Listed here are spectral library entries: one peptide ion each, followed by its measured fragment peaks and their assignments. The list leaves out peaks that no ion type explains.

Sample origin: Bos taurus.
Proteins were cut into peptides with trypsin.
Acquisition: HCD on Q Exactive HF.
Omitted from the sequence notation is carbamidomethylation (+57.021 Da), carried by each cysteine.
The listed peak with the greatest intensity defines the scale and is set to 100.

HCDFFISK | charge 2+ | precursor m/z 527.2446
110.071	95	imm H
120.081	74	imm F
129.102	83	y1-H2O+
130.086	42	y1-NH3+
147.113	100	y1+
234.145	43	y2+
560.194	20	b4+
707.255	30	b5+
P(correct): 99%

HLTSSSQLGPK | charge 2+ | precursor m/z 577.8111
110.071	100	imm H
129.102	33	y1-H2O+
147.113	18	y1+
223.155	86	a2+
244.166	18	y2+
251.150	82	b2+
301.187	28	y3+
414.268	13	y4+
568.802	28	precursor-H2O++
904.472	98	y9+
1017.553	34	y10+
P(correct): 99%